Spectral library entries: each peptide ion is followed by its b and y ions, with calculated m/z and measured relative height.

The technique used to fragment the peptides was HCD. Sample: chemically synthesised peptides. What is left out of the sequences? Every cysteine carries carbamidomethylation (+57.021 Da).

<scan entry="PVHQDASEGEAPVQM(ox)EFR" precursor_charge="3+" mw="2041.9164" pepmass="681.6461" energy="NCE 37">
<mass_to_charge>175.119 197.128 289.140 322.187 324.659 334.187 432.696 451.230 461.207 461.726 561.247 577.273 598.265 648.310 726.324 735.342 825.392 864.385 921.406 922.445 993.482 1050.449 1121.486</mass_to_charge>
<ab>0.469 0.358 0.150 0.452 0.082 0.289 0.132 0.198 0.305 0.540 0.111 0.323 0.230 0.504 0.534 0.391 0.308 0.239 0.470 1.000 0.109 0.384 0.258</ab>
<label>"y1" "b2" "b5 2+" "y2" "b6 2+" "b3" "b8 2+" "y3" "b9 2+" "y7 2+" "b11 2+" "b5" "y4" "b6" "y5" "b7" "y6" "b8" "b9" "y7" "y8" "b10" "b11"</label>
</scan>

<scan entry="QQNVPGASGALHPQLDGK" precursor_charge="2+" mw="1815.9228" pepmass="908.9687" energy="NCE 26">
<mass_to_charge>204.134 257.124 371.167 470.236 657.357 674.354 780.910 844.939 1122.590 1160.581 1347.702</mass_to_charge>
<ab>0.056 0.139 0.190 0.431 0.334 0.315 0.047 0.039 0.094 0.112 1.000</ab>
<label>"y2" "b2" "b3" "b4" "y6" "y14 2+" "y16 2+" "y17 2+" "y11" "b12" "y14"</label>
</scan>

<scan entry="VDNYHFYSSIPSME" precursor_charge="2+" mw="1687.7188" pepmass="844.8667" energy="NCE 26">
<mass_to_charge>148.060 215.103 279.101 366.133 463.186 576.270 613.777 629.268 662.304 705.820 776.336 939.400 1026.432 1113.464 1226.548 1410.632</mass_to_charge>
<ab>0.043 0.006 0.215 0.051 1.000 0.028 0.010 0.065 0.007 0.008 0.110 0.092 0.094 0.097 0.177 0.033</ab>
<label>"y1" "b2" "y2" "y3" "y4" "y5" "b10 2+" "b5" "b11 2+" "b12 2+" "b6" "b7" "b8" "b9" "b10" "b12"</label>
</scan>